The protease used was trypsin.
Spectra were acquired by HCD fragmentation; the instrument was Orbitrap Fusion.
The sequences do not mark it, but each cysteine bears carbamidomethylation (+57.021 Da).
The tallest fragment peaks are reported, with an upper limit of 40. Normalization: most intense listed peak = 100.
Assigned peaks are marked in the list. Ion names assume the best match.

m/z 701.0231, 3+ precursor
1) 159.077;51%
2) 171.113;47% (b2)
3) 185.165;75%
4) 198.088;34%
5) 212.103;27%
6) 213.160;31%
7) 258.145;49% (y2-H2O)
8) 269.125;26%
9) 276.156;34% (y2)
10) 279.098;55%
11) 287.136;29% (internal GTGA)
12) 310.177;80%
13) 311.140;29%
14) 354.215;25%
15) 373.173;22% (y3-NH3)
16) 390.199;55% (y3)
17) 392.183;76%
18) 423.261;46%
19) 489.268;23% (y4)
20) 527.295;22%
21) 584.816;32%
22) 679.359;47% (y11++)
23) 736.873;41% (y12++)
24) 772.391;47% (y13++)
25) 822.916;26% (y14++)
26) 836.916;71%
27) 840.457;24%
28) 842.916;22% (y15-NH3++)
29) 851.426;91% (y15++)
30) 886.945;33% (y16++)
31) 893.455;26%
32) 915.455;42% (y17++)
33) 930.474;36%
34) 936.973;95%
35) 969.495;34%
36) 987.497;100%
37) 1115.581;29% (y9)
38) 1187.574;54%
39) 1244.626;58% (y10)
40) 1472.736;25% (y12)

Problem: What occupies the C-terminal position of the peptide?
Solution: Lysine [K].

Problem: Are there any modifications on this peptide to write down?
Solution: No, nothing to report.

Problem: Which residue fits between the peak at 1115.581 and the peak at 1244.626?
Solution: Spacing 129.045 -> glutamate (E), residue mass 129.043.

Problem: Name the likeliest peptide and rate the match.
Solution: LGTGAGTADIENLRNEVNEK
Assignment confidence: 99%
Alternative assignments: none found

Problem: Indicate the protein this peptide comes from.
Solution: Hep/Hag repeat protein (HMPREF0397_0351, D5RAW6), residues 340 to 359.

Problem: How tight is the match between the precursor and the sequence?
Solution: The error is +1.3 ppm, given a calculated m/z of 701.0222.

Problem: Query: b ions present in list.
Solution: b2.

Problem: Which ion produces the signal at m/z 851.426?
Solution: m/z 851.426 is y15++: the last 15 residues (GTADIENLRNEVNEK), charge 2+.